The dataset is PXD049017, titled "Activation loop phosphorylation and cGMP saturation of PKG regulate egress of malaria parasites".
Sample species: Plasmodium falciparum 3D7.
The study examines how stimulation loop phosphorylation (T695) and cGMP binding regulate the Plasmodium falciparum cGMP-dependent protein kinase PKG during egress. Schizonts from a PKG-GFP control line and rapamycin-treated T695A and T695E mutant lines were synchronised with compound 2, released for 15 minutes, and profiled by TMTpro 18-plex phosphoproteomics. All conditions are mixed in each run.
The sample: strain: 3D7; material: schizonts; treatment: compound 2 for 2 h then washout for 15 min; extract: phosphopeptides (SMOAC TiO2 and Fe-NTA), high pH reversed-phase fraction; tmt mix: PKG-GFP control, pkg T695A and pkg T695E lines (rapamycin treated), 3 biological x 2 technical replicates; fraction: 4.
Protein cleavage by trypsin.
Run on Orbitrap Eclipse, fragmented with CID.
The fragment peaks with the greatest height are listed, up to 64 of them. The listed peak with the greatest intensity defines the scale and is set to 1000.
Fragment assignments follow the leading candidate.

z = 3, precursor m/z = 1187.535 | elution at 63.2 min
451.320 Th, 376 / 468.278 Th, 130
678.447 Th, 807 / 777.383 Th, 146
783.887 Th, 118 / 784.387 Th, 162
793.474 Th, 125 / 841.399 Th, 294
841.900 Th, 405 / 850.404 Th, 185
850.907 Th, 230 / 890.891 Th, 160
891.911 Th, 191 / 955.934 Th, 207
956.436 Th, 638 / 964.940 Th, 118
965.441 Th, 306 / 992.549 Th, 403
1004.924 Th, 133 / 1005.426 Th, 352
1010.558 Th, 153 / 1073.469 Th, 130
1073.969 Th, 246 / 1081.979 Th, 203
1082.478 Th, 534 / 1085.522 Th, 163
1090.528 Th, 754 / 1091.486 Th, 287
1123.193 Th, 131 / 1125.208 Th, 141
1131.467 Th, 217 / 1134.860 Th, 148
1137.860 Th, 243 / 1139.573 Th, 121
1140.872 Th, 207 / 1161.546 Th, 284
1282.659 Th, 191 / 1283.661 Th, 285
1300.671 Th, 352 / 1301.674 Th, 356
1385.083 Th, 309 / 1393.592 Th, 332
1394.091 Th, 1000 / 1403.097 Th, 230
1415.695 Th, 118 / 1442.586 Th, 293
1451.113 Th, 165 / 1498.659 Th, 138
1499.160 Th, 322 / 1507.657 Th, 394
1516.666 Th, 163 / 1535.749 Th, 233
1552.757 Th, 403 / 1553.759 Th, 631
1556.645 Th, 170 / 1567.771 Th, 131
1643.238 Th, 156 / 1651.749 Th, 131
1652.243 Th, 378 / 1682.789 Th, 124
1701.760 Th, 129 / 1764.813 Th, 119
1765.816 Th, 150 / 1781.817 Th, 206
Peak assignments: 451.320: y1 +K[TMTpro]; 678.447: y3 +NI; 793.474: y4 +D; 1300.671: y8; 1415.695: y9 +D; 1552.757: y10 +H; 1781.817: y12 +ND; 468.278: b1 +[TMTpro]-Y; 1085.522: b6; 1004.924: b13++; 1282.659: y8-H2O; 1764.813: y12-NH3; 783.887: b10-H3PO4++; 841.399: b11-H3PO4++; 955.934: b13-H3PO4++; 1081.979: b15-H3PO4++; 784.387: b10-H3PO4++ isotope; 841.900: b11-H3PO4++ isotope; 1283.661: y8-H2O isotope; 1301.674: y8 isotope; 1553.759: y10 isotope; 1765.816: y12-NH3 isotope
Candidate: [TMTpro]-YSLQC[Carbamidomethyl]ERQNT[Phospho]DNDHDENTYDNIK[TMTpro]
Certainty: favoured
Other possibilities: [TMTpro]-YS[Phospho]LQC[Carbamidomethyl]ERQNTDNDHDENTYDNIK[TMTpro], outside chance
Protein's organism: Plasmodium falciparum